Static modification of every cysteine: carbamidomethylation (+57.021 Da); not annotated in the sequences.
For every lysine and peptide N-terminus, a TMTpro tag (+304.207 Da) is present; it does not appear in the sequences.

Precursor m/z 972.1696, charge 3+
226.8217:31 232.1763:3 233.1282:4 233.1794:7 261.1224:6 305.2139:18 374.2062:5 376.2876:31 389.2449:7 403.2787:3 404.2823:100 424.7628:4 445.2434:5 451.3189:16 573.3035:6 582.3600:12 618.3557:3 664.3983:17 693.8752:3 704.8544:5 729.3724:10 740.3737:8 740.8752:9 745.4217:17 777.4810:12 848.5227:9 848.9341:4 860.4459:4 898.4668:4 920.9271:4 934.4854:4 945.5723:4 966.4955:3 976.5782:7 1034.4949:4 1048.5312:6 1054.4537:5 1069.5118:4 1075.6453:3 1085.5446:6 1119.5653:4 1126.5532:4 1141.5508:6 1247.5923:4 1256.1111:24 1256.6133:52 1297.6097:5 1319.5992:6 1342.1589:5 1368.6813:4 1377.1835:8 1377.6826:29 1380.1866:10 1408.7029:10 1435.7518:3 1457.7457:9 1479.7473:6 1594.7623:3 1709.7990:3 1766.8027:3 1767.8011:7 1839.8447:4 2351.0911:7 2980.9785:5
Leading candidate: no peptide assigned
Neutral mass: 2913.487 Da

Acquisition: The peptides result from digestion with trypsin. Spectra were acquired on Orbitrap Fusion Lumos.